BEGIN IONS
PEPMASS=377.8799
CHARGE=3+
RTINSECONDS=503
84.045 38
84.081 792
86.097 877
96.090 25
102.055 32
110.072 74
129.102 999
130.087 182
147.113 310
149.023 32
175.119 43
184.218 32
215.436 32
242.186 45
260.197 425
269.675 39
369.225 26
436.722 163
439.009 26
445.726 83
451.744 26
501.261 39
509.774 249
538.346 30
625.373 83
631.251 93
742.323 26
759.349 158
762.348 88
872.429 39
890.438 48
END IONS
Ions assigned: y1 +K at 147.113 | y2 +L at 260.197 | y6 at 762.348 | y7 +K at 890.438 | y7^2+ at 445.726 | y8^2+ +K at 509.774 | b2 +IK at 242.186 | b7 at 872.429 | b7^2+ at 436.722 | y1-H2O at 129.102 | y1-NH3 at 130.087 | y8-NH3^2+ at 501.261 | imm E-H2O at 84.045 | imm K-NH3 at 84.081 | imm L/I at 86.097 | imm E at 102.055
Putative IDs:
  IKKEEEDLK, probability 99%
Modifications: none
Molecular formula: C49H86N12O18
Theoretical neutral mass: 1130.6183 Da
Share of listed intensity explained: 86%
Neutral mass: 1130.618 Da
Order not fixed by the main ion series: E4-D7

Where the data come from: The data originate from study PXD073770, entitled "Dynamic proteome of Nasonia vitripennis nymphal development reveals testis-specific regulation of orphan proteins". The sample analysed here came from Nasonia vitripennis. The proteins had been digested by trypsin. Spectra from Q Exactive HF.